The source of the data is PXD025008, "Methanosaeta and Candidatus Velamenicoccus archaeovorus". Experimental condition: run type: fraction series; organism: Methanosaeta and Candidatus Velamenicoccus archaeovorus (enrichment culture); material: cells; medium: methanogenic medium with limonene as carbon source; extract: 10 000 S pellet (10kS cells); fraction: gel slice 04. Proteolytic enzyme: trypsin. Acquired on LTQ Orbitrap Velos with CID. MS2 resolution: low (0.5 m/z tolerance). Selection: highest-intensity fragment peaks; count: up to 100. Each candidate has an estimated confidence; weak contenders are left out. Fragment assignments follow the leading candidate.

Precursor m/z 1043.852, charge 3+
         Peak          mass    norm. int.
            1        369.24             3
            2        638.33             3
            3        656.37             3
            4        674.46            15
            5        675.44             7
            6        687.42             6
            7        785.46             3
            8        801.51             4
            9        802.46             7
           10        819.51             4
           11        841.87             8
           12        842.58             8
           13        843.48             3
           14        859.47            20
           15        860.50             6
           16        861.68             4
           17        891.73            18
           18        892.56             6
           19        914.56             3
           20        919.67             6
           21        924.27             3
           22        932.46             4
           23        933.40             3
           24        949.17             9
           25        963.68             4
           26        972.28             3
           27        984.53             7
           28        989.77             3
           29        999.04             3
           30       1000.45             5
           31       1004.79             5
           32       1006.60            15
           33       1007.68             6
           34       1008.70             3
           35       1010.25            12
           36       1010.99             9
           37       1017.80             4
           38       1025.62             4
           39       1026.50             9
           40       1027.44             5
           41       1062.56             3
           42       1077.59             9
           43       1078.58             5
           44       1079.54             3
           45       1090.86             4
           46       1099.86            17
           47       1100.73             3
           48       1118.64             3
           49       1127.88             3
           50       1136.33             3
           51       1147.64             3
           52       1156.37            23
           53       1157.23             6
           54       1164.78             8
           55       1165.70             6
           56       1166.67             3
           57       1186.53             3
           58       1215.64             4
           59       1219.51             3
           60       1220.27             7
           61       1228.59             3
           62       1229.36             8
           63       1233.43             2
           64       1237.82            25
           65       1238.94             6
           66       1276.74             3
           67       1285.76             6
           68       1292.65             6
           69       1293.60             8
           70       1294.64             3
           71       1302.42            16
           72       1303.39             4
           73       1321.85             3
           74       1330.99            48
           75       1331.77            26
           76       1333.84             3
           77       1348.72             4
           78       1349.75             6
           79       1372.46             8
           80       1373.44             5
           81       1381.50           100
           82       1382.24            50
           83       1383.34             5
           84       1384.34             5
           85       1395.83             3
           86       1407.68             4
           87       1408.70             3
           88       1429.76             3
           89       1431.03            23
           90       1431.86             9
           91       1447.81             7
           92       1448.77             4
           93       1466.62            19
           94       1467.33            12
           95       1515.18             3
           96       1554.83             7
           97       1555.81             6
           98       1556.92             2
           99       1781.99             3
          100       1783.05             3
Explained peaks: {"y6+": 674.46, "y7+ +Q": 802.46, "y8+ +G": 859.47, "y9+ +F": 1006.60, "y10+ +A": 1077.59, "y12+ +QS": 1292.65, "y13+ +D": 1407.68, "y14+ +F": 1554.83, "y16+ +VK": 1781.99, "y16++": 891.73, "y17++ +D": 949.17, "y18++ +A": 984.53, "y20++ +ET": 1099.86, "y21++ +L": 1156.37, "y22++ +Y": 1237.82, "y23++ +E": 1302.42, "y24++ +G": 1330.99, "y25++ +T": 1381.50, "y26++ +V": 1431.03, "y27++ +A": 1466.62, "y28+++ +P": 1010.25, "b4+": 369.24, "b8+": 819.51, "b9+ +L": 932.46, "b13+": 1348.72, "b14+ +V": 1447.81, "b17++ +KFD": 919.67, "b20++ +QSA": 1062.56, "b25++": 1333.84, "y7-NH3+": 785.46, "y25-H2O++": 1372.46, "b7-H2O+": 638.33, "b9-H2O+": 914.56, "b12-H2O+": 1215.64, "b14-H2O+": 1429.76, "y11+ or b22++": 1164.78, "y23-H2O++ or y23-NH3++": 1293.60, "y6+ M+1": 675.44, "y8+ M+1": 860.50, "b9+ M+1": 933.40, "y9+ M+1": 1007.68, "y10+ M+1": 1078.58, "y13+ M+1": 1408.70, "b14+ M+1": 1448.77, "y14+ M+1": 1555.81, "y16+ M+1": 1783.05}
Suggested sequence: TPAVTGEYLETADVKFDQSAFGQPIVSMK
Conf.: 0.99
Formula: C140H217N33O46S | Calculated monoisotopic mass: 3128.5376 Da | Cleavages seen: 22 of 28 | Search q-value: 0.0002 | Measured neutral mass: 3128.534 Da | Residues the ladder does not order: E10-T11, Q18-S19, P24-I25, V26-K29